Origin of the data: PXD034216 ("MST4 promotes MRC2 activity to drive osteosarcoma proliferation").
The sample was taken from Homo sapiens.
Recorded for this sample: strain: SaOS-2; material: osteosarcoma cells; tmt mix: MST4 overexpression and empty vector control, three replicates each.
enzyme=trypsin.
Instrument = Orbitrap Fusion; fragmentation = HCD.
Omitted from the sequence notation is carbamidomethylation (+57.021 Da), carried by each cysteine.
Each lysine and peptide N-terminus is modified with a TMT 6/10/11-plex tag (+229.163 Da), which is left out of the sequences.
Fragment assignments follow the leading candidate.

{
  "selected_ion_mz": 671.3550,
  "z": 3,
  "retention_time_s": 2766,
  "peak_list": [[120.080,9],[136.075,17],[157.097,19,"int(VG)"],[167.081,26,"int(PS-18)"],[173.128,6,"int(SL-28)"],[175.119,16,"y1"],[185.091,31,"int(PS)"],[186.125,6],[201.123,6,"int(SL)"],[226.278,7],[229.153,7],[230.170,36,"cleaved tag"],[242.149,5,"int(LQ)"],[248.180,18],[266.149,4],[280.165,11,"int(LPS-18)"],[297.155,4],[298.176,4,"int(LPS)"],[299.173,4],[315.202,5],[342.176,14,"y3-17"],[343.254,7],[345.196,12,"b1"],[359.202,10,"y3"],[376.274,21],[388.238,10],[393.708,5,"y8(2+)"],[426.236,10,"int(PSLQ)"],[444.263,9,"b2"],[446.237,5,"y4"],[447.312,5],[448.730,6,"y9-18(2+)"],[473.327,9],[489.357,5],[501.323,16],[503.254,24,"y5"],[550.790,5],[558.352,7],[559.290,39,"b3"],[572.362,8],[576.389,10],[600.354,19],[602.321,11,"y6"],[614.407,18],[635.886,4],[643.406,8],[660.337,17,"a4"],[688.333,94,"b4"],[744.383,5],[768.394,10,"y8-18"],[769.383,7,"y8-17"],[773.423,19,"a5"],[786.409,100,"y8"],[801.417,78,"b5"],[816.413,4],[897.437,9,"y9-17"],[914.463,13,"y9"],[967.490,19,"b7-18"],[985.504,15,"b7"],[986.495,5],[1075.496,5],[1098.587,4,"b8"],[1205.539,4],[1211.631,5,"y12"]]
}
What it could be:
  DVDELPSLQPSVGSPSR, probability 99%
Mods: only the fixed ones
Formula: C83[13C]4H143N22[15N]O31
Taxon: Homo sapiens
Order taken from the database: P6-S7, P10-S11, P15-S16